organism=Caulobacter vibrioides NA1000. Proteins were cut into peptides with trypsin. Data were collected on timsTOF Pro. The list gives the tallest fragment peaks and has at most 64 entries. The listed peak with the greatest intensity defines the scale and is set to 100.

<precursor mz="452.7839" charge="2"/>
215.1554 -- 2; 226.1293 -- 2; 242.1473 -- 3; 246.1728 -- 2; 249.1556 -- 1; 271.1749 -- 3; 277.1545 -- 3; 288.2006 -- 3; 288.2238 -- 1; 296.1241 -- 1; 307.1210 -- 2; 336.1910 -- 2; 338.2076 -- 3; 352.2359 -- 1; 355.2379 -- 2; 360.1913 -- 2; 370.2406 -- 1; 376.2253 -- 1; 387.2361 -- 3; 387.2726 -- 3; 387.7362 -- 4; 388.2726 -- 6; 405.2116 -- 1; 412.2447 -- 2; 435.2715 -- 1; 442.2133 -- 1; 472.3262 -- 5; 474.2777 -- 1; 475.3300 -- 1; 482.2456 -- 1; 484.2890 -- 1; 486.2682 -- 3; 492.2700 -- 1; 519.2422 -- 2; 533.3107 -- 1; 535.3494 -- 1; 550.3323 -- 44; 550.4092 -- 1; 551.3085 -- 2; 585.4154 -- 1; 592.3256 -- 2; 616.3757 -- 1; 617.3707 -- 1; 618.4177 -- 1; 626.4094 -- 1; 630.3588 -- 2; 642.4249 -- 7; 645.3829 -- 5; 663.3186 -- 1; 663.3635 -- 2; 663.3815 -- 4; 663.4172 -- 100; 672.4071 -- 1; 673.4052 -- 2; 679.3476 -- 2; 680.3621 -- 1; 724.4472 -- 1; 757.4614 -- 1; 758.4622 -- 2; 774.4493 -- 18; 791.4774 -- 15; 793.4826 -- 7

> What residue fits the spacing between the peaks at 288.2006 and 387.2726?
The gap is 99.0720, which matches valine (V), residue mass 99.0684.

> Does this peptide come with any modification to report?
None to report.

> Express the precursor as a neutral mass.
903.553 Da, i.e. (m/z − 1.00728) × 2.

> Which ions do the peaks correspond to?
b2 242.15
y2-NH3 271.17
internal LY 277.15
y2 288.20
b3-NH3 338.21
b3 355.24
y3-NH3 370.24
internal LYV 376.23
y3 387.27
y6-NH3++ 387.74
internal QLY 405.21
y4-NH3 533.31
y4 550.33
b5 617.37
y5 663.42
y6-NH3 774.45
y6 791.48

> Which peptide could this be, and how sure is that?
LQLYVLR
Probability: 0.99
Other candidates: none found

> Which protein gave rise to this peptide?
YjgP/YjgQ family membrane permease (CCNA_01213, A0A0H3C5Z4), residues 3 to 9.

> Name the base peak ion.
The ion y5 accounts for m/z 663.4172: the last 5 residues (LYVLR), charge 1+.